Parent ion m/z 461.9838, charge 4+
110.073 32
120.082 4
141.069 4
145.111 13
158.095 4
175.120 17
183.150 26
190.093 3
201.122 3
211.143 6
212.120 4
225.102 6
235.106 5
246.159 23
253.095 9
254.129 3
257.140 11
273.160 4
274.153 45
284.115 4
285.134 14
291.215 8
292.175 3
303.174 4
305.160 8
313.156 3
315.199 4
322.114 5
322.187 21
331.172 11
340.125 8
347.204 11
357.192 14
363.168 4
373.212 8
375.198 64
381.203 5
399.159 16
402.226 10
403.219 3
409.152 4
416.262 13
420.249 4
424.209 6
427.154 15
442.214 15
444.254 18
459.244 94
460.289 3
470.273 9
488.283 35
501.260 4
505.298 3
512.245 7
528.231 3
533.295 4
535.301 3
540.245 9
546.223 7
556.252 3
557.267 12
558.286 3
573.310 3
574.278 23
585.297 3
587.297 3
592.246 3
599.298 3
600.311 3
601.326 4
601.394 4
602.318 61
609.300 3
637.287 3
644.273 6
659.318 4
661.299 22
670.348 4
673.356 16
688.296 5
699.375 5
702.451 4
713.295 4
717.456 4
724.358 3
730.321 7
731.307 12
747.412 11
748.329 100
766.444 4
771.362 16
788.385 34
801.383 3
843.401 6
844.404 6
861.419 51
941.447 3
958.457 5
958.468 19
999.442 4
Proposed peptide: [iTRAQ4plex]-ETLNADVPLSSDHFR - 99%
Modified residues: an iTRAQ 4-plex tag on the N-terminus | Formula: C77[13C]3H125N22[15N]O27 | Calculated mass: 1843.9186 Da | Error: -6.8 ppm | Share of listed intensity explained: 73% | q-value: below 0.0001 | Measured neutral mass: 1843.906 Da
Assigned peaks:
175.120,y1
322.187,y2
459.244,y3
574.278,y4
661.299,y5
748.329,y6
861.419,y7
958.468,y8
274.153,b1
375.198,b2
488.283,b3
602.318,b4
673.356,b5
788.385,b6
158.095,y1-NH3
305.160,y2-NH3
442.214,y3-NH3
556.252,y4-H2O
644.273,y5-NH3
730.321,y6-H2O
731.307,y6-NH3
843.401,y7-H2O
844.404,y7-NH3
941.447,y8-NH3
357.192,b2-H2O
470.273,b3-H2O
585.297,b4-NH3
771.362,b6-NH3
246.159,a1
347.204,a2
460.289,a3
183.150,internal PL-CO
201.122,internal LS
211.143,internal PL
257.140,internal HF-CO
285.134,internal HF
322.114,internal SDH-H2O
340.125,internal SDH
427.154,internal SSDH
637.287,internal PLSSDH
110.073,imm H
120.082,imm F

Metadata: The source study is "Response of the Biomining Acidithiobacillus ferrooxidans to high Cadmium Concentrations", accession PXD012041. Sample: Acidithiobacillus ferrooxidans ATCC 53993. The study asks how the biomining acidophile Acidithiobacillus ferrooxidans ATCC 53993 copes with high cadmium concentrations. Cells grown without cadmium, cells adapted to 100 mM CdSO4 and cells given a 60 min shock in 75 mM CdSO4 were compared by iTRAQ 4-plex quantitative proteomics. The three labelled samples were pooled into one mix, which was injected three times as technical replicates. Sample conditions: strain: ATCC 53993; material: cells; itraq mix: control (114), adapted to 100 mM CdSO4 (115), 60 min shock in 75 mM CdSO4 (116). Digest: trypsin. The instrument was TripleTOF 5600.